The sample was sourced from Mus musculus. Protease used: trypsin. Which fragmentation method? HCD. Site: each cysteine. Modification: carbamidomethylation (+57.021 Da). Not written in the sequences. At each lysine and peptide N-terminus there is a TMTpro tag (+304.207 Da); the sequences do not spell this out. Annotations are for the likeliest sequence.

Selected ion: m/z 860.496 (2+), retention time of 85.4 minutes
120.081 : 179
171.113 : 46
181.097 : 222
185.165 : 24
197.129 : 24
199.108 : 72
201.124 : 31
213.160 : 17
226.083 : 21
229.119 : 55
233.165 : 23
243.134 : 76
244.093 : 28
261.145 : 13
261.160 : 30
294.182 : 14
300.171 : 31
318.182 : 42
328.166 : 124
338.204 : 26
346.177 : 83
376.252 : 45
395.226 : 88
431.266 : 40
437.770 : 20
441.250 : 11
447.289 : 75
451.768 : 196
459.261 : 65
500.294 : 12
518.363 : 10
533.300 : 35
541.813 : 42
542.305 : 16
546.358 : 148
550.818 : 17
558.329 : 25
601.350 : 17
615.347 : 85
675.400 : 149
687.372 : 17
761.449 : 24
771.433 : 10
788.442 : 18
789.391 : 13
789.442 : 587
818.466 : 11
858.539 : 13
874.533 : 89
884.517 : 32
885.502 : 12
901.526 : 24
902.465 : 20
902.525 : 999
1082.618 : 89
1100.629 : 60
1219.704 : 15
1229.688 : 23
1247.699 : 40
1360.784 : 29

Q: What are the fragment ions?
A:
y2 261.145
y7 818.466
b1 376.252
b2 447.289
b3 546.358
b4 675.400
b5 789.442
b6 902.525
b8 1100.629
b9 1247.699
b10 1360.784
y2-H2O 243.134
b5-H2O 771.433
b6-H2O 884.517
b6-NH3 885.502
b8-H2O 1082.618
b9-H2O 1229.688
a3 518.363
a5 761.449
a6 874.533
a9 1219.704
internal AV 171.113
internal PT-H2O 181.097
internal LV-CO 185.165
internal PT 199.108
internal VE-CO 201.124
internal LV 213.160
internal EN-H2O 226.083
internal VE 229.119
internal FL-CO 233.165
internal EN 244.093
internal FL 261.160
internal PTF-H2O 328.166
internal PTF 346.177
internal LPTF 459.261
internal PTFLV 558.329
internal PTFLVE 687.372
Imm-F 120.081

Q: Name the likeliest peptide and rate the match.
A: AAVENLPTFLVEL
Confidence in the match: 99%

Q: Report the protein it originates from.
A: Importin subunit beta-1 (Kpnb1, P70168), residues 28 to 40.

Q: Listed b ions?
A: b1, b2, b3, b4, b5, b6, b8, b9 and b10.

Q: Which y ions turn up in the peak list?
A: y2 and y7.

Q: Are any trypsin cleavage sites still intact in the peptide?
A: None present.